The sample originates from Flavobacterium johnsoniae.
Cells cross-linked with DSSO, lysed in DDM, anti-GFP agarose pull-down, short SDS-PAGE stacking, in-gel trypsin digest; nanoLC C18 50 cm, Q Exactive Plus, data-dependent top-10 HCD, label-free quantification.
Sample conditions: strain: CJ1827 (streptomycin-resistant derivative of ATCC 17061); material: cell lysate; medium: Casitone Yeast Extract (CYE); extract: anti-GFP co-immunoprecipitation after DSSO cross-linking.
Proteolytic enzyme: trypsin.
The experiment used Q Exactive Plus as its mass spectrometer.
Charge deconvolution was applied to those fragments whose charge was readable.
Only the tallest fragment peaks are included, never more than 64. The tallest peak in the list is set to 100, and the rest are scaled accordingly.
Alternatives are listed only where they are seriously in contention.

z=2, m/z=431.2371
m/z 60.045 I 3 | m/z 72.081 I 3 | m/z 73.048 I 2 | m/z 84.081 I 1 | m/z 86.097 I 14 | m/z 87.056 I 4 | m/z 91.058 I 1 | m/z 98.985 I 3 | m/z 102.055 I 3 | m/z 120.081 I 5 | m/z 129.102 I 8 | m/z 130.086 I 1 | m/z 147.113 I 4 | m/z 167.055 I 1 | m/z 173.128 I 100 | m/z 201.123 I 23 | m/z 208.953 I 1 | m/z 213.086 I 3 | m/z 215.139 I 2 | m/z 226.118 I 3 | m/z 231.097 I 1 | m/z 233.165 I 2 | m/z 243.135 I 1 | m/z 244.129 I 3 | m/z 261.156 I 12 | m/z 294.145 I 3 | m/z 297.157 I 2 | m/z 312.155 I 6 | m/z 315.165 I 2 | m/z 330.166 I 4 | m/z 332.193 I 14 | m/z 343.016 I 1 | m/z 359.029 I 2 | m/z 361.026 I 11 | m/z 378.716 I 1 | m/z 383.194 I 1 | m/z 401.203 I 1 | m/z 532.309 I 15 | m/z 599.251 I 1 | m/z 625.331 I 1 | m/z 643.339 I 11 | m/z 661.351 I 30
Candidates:
- SLETVANK | almost certain, 99%
Modifications: none
Mass error: -0.8 ppm
Matched intensity: 87%
Cleavages seen: 5 of 7
Neutral mass: 860.460 Da
Stretches of unproven order: S1-L2, T4-V5
Fragment matches:
60.045 → a1
72.081 → imm(V)
84.081 → imm(K-NH3)
86.097 → imm(L/I)
87.056 → imm(N)
102.055 → imm(E)
129.102 → y1-H2O
130.086 → y1-NH3
147.113 → y1
173.128 → a2
201.123 → b2
213.086 → internal-ET-H2O
215.139 → internal-LE-CO
231.097 → internal-ET
243.135 → internal-LE
244.129 → y2-NH3
261.156 → y2
312.155 → b3-H2O
315.165 → y3-NH3
330.166 → b3
332.193 → y3
378.716 → y7-H2O^2
401.203 → internal-ETVA
532.309 → y5
643.339 → y6-H2O
661.351 → y6